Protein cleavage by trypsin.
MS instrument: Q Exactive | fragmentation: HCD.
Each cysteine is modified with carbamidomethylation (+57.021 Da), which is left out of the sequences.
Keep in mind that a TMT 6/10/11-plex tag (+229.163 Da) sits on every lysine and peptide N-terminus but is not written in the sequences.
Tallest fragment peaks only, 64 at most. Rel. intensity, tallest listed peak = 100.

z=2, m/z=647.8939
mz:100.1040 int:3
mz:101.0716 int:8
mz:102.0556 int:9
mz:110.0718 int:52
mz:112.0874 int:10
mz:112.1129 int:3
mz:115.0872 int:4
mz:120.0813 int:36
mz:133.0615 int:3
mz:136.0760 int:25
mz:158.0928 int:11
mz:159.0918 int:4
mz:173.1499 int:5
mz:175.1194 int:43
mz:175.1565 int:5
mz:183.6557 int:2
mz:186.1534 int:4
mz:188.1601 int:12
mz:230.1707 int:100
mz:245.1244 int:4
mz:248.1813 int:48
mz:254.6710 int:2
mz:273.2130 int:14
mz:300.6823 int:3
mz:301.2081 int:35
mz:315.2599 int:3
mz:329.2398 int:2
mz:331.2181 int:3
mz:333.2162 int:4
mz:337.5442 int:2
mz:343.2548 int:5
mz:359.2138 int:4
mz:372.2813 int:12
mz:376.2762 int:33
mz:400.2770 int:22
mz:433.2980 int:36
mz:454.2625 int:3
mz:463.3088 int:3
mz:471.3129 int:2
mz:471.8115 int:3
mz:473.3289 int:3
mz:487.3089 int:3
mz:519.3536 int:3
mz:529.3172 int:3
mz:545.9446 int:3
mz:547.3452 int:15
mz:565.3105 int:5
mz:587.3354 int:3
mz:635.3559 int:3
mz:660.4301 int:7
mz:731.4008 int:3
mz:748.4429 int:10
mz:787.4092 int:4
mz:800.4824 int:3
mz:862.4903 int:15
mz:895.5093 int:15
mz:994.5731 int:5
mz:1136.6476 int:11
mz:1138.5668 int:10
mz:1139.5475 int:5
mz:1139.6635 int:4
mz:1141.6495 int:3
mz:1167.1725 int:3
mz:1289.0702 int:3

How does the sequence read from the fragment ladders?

Precursor at m/z 647.8939 and 2+, hence neutral mass 1293.773 Da.

y ladder, read from the C-terminal end, beginning with water plus a proton (19.018):
y1 376.2762: +357.2584 = K(+229.16)
y2 433.2980: +57.0218 = G
y4 635.3559: +202.0579 = a gap, perhaps A + M, or D + S
y5 748.4429: +113.0870 = L/I
y6 895.5093: +147.0664 = F
y7 994.5731: +99.0638 = V
Delta (MH+ - last y): 300.21 = A with the terminal +229.16

With a proton (1.007) as the starting point, the b ladder from the N-terminus reads:
b1 301.2081: +300.2008 = A with the terminal +229.16
b2 400.2770: +99.0689 = V
b3 547.3452: +147.0682 = F
b4 660.4301: +113.0849 = L/I
b6 862.4903: +202.0602 = a gap, perhaps A + M, or D + S
From the final b ion to the full peptide (MH+, water subtracted): 414.28 = a gap, perhaps G + K(+229.16)

That gives AVFL<gap 202.0602>GK; these steps do not settle the rest. Each L may be isoleucine.

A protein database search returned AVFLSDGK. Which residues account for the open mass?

- SD: calculated 202.059, observed 202.0602
Whole peptide: calculated 1293.770 Da, measured 1293.773.

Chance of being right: 99%
Assigned peaks: 230.1707: intact tag; 120.0813: imm F; 433.2980: y2; 301.2081: b1; 376.2762: y1; 400.2770: b2; 547.3452: b3; 862.4903: b6; 895.5093: y6; 273.2130: a1; 372.2813: a2; 748.4429: y5; 660.4301: b4; 994.5731: y7; 635.3559: y4; 519.3536: a3